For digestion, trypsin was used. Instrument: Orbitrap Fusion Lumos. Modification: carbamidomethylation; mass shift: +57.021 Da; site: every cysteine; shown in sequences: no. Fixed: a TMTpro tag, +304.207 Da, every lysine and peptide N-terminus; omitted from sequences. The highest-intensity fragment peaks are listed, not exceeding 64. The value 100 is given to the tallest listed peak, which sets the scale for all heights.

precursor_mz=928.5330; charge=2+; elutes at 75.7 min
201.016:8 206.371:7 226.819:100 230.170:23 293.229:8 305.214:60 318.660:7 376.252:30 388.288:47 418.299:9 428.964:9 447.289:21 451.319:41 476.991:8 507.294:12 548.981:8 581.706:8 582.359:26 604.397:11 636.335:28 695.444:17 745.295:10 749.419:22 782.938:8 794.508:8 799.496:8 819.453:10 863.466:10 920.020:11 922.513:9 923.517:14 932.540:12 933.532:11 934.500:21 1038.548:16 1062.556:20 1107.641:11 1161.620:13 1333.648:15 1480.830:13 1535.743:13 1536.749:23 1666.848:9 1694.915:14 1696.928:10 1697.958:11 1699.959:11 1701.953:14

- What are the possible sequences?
  #1 AMEINAQVIMK (confidence 0.99)

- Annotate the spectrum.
  451.319 y1, 582.359 y2, 695.444 y3, 794.508 y4, 1107.641 y7, 1480.830 y10, 376.252 b1, 507.294 b2, 636.335 b3, 749.419 b4, 863.466 b5, 934.500 b6, 1062.556 b7, 1161.620 b8, 920.020 parent-NH3^2, 305.214 intact tag